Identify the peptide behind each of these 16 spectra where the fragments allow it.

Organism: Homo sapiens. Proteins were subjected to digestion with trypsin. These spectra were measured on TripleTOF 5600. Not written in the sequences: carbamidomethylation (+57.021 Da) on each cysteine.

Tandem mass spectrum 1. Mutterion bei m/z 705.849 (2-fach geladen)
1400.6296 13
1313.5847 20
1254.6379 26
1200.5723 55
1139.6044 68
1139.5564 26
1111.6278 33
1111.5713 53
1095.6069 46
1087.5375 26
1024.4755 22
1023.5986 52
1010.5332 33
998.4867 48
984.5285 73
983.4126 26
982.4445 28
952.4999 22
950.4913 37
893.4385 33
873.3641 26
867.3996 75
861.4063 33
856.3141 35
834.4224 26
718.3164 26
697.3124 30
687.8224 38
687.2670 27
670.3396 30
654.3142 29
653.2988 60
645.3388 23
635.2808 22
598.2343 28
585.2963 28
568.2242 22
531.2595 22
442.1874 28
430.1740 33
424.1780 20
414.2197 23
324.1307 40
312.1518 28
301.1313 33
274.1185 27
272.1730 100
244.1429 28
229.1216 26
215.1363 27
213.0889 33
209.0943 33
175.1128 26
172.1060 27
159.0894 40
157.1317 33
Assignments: nothing assigned
ID: no peptide assigned
Precursor neutral mass: 1409.683 Da

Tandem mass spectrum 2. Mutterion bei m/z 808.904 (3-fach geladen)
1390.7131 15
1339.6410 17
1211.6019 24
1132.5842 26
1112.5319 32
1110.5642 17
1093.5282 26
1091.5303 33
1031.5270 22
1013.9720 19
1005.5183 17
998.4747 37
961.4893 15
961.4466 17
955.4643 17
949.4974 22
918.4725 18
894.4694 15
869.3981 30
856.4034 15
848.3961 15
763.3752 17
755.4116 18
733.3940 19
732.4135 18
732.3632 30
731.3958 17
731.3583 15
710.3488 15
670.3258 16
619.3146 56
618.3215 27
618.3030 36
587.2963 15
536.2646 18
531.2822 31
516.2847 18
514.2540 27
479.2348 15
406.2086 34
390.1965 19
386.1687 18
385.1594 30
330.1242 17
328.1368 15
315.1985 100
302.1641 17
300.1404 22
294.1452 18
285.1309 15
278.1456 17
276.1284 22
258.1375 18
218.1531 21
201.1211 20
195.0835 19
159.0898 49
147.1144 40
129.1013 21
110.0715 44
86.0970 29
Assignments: nothing assigned
ID: no reliable match
Precursor neutral mass: 2423.690 Da

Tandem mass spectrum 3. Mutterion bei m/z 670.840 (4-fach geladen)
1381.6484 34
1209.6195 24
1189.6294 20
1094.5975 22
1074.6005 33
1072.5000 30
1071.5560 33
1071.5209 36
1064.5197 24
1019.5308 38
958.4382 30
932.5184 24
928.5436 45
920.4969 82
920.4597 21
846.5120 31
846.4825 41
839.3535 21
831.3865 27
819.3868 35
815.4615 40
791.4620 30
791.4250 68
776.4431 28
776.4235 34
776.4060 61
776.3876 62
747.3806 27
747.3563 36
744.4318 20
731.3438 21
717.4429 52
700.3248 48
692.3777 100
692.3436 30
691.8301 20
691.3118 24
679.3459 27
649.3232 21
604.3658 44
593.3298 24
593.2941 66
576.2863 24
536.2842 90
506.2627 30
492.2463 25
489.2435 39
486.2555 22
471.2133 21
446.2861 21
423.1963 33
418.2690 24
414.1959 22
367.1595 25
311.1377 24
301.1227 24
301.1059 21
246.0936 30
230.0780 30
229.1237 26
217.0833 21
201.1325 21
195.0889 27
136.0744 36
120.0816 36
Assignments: nothing assigned
ID: unidentified
Precursor neutral mass: 2679.331 Da

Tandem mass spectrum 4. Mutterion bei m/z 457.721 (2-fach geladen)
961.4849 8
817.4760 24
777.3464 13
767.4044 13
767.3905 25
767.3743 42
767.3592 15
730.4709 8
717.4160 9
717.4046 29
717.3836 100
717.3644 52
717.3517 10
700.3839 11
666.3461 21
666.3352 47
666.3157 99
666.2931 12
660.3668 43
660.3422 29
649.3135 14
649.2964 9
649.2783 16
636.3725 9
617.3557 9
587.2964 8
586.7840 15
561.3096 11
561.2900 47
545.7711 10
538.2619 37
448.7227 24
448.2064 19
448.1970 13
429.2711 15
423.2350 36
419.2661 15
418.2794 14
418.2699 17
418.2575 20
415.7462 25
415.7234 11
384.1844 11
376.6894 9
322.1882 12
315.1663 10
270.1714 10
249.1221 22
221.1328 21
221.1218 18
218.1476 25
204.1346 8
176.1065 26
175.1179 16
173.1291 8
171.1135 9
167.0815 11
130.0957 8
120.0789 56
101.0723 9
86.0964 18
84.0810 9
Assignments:
| m/z | ion |
|---|---|
| 120.08 | immonium F |
| 175.12 | y1 |
| 221.13 | a2 |
| 249.12 | b2 |
| 322.19 | y2 |
| 384.18 | y6^2 |
| 423.24 | y3 |
| 448.72 | precursor-H2O^2 |
| 538.26 | y4 |
| 649.30 | y5-NH3 |
| 666.32 | y5 |
| 767.37 | y6 |
ID: FTQDTFR (0.95)
Modified residues: none | Elemental formula: C41H59N11O13 | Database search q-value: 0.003 | Protein match: Cadherin-3 (CDH3, P22223) | Location: 215-221 | Species: Homo sapiens | Precursor neutral mass: 913.427 Da

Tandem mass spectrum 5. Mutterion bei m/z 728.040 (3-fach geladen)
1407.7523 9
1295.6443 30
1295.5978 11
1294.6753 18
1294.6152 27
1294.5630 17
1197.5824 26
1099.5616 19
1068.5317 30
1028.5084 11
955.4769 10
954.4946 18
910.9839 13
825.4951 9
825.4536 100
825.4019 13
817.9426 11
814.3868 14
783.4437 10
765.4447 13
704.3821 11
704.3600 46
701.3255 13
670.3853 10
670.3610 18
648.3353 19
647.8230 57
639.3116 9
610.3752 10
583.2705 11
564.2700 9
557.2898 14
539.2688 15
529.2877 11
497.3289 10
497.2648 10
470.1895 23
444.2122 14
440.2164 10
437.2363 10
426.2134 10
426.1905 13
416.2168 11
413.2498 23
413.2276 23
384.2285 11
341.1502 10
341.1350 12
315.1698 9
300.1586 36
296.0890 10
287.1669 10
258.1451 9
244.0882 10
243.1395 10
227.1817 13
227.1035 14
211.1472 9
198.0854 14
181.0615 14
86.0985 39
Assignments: nothing assigned
ID: no confident match
Precursor neutral mass: 2181.098 Da

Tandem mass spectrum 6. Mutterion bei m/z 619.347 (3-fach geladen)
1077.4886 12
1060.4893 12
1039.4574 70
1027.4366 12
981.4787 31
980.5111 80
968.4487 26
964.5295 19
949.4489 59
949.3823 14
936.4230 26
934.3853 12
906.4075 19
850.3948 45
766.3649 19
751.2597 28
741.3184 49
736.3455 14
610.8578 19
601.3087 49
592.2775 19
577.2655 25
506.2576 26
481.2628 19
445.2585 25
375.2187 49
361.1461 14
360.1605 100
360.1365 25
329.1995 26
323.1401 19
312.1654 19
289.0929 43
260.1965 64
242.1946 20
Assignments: nothing assigned
ID: no reliable match
Precursor neutral mass: 1855.019 Da

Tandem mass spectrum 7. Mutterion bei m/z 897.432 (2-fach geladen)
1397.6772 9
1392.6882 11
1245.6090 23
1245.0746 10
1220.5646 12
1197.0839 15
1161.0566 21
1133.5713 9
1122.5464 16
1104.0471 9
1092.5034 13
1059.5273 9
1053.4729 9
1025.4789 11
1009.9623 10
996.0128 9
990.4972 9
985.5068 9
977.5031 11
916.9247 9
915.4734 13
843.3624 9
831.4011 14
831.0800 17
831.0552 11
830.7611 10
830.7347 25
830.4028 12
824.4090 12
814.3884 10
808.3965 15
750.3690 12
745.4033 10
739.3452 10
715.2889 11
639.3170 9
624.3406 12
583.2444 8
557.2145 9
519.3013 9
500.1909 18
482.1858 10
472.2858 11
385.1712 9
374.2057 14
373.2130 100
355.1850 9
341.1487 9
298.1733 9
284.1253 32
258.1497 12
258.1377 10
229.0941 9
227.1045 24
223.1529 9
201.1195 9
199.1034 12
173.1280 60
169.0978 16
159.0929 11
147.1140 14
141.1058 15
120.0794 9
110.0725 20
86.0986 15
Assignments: nothing assigned
ID: unidentified
Precursor neutral mass: 1792.849 Da

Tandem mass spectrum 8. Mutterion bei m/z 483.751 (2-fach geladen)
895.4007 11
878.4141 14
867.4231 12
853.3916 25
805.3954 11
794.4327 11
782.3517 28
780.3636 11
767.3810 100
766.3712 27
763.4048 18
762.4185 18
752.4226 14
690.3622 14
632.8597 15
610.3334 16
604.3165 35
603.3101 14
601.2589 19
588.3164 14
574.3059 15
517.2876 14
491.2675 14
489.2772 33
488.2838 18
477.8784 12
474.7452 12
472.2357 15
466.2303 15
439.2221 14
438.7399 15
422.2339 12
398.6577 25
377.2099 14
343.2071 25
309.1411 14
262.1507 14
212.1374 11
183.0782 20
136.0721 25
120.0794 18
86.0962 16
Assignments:
| m/z | ion |
|---|---|
| 86.10 | immonium L/I |
| 262.15 | y2 |
| 474.75 | precursor-H2O^2 |
| 489.28 | y5 |
| 603.31 | y6 |
| 766.37 | y7 |
ID: SLYNLGGSR (0.70) or another sequence or form (0.30)
Precursor neutral mass: 965.487 Da

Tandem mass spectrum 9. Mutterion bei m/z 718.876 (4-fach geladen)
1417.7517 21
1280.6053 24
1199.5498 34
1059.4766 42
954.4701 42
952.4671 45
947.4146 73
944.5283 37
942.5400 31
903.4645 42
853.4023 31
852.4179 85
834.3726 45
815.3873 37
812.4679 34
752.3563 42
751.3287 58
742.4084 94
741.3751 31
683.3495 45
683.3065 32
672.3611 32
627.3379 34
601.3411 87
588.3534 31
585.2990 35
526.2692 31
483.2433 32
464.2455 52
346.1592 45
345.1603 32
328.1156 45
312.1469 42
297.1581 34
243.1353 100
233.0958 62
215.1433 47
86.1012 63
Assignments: nothing assigned
ID: none found
Precursor neutral mass: 2871.475 Da

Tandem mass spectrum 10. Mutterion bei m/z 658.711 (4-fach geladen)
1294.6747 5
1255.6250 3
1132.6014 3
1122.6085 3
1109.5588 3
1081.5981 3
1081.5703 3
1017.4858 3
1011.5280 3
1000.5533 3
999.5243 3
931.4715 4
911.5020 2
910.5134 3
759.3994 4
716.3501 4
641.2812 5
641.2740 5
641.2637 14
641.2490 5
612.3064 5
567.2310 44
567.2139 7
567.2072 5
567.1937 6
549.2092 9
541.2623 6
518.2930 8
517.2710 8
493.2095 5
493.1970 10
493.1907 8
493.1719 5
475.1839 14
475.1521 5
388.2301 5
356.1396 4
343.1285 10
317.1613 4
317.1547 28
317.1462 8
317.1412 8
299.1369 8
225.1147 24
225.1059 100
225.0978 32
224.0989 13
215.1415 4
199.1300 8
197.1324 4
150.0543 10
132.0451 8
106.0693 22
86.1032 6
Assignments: nothing assigned
ID: unknown
Precursor neutral mass: 2630.815 Da

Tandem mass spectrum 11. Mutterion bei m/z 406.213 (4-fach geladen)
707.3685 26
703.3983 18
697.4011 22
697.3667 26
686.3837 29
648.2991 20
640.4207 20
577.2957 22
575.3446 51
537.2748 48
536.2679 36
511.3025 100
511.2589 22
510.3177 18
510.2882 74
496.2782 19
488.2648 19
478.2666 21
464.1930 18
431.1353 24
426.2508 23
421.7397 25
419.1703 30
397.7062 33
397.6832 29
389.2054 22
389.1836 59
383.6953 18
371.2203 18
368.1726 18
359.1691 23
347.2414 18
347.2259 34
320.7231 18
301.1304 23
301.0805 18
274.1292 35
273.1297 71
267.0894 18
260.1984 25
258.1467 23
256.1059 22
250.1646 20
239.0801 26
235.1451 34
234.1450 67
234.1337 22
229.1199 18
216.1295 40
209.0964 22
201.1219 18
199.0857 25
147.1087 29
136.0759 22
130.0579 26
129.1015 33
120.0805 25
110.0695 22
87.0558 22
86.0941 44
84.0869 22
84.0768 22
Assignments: nothing assigned
ID: unidentified
Precursor neutral mass: 1620.823 Da

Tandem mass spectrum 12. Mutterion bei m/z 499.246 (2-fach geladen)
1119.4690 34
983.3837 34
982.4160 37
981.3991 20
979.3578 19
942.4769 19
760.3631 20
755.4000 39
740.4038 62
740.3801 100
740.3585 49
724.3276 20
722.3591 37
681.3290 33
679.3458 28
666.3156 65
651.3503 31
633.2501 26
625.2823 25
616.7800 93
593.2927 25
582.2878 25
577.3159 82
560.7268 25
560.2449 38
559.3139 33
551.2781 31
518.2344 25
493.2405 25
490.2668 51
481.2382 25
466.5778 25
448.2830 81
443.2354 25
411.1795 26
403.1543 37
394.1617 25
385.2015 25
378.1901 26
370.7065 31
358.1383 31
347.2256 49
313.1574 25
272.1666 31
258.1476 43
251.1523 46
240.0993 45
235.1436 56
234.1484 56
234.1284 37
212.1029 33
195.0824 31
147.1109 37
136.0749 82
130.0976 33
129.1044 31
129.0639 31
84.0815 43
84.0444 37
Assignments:
| m/z | ion |
|---|---|
| 84.04 | immonium E-H2O |
| 84.08 | immonium K-NH3 |
| 136.07 | immonium Y |
| 147.11 | y1 |
| 234.15 | y2 |
| 240.10 | b2-H2O |
| 347.23 | y3 |
| 394.16 | internal YET |
| 403.15 | b3-H2O |
| 448.28 | y4 |
| 559.31 | y5-H2O |
| 577.32 | y5 |
| 633.25 | b5-H2O |
| 722.36 | y6-H2O |
| 740.38 | y6 |
ID: EQYETLSK (0.95)
Modified residues: none | Elemental formula: C43H68N10O17 | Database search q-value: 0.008 | Protein match: Protein diaphanous homolog 3 (DIAPH3, Q9NSV4) | Location: 962-969 | Species: Homo sapiens | Precursor neutral mass: 996.477 Da

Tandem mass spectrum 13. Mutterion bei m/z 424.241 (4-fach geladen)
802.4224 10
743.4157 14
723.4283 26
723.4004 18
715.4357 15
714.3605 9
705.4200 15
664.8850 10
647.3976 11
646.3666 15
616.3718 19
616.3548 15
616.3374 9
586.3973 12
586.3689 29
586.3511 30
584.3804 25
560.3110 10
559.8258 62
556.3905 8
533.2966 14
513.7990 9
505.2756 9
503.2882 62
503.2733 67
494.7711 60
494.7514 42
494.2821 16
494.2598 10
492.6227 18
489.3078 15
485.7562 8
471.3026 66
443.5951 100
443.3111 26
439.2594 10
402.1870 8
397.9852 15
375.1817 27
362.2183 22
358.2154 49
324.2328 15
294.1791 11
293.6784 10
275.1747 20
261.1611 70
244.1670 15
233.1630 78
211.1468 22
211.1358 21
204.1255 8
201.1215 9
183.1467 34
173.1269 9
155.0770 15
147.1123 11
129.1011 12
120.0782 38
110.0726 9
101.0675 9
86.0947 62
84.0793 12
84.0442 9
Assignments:
| m/z | ion |
|---|---|
| 84.04 | immonium Q-NH3 |
| 86.09 | immonium L/I |
| 129.10 | y1-H2O |
| 147.11 | y1 |
| 173.13 | a2 |
| 201.12 | b2 |
| 244.17 | y2 |
| 503.29 | y5 |
| 560.31 | y6 |
| 705.42 | b7-H2O |
| 723.43 | b7 |
ID: ISLQPIATVPNGGTTPK (0.30) or another sequence or form (0.70)
Precursor neutral mass: 1692.935 Da

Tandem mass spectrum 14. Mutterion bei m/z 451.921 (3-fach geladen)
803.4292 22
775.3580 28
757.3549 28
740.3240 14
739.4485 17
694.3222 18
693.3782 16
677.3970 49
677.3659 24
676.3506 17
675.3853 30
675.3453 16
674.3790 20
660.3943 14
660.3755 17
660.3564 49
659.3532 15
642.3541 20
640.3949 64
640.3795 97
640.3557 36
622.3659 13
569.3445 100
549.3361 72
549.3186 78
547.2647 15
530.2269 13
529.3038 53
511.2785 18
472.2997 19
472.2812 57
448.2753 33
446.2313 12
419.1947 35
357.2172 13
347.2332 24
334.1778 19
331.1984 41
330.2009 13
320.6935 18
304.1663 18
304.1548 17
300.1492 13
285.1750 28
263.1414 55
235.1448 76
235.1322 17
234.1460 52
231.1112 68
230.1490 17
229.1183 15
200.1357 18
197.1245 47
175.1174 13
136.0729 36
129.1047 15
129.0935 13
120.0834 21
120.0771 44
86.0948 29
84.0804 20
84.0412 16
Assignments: nothing assigned
ID: none found
Precursor neutral mass: 1352.741 Da

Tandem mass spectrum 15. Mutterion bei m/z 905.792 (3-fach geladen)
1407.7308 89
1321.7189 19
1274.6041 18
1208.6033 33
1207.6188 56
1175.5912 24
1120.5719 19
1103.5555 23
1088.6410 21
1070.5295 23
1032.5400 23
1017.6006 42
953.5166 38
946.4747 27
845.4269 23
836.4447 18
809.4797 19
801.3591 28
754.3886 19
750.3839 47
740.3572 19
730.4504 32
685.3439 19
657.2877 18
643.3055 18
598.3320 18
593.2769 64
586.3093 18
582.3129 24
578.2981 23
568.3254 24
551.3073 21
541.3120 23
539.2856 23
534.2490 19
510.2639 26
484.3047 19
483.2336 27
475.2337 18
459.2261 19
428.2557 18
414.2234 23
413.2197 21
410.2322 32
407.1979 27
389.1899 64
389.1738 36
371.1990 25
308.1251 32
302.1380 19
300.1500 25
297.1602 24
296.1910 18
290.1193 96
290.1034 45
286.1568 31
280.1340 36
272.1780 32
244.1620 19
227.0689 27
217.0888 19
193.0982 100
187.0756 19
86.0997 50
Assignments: nothing assigned
ID: no confident match
Precursor neutral mass: 2714.354 Da

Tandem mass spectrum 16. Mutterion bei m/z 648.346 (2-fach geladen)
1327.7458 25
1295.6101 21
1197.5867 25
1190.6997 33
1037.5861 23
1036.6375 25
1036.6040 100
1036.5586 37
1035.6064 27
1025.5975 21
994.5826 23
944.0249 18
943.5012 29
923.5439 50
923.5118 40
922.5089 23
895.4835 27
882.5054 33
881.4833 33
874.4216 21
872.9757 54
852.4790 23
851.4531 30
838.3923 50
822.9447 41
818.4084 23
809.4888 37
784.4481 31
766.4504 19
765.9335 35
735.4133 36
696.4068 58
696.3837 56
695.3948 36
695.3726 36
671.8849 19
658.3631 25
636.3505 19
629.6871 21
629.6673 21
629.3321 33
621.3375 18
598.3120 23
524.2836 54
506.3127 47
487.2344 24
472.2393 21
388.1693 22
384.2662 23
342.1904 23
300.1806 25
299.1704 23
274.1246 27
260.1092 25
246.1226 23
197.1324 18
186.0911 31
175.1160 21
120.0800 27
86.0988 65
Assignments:
| m/z | ion |
|---|---|
| 86.10 | immonium L/I |
| 175.12 | y1 |
| 260.11 | b2 |
| 735.41 | y6-H2O |
| 852.48 | y7 |
| 923.51 | y8 |
| 1036.60 | y9 |
ID: CVIAVIRHGDR (0.15) or QRDELRAHNR isolated at M+1 (0.10) or another sequence or form (0.75)
Precursor neutral mass: 1294.677 Da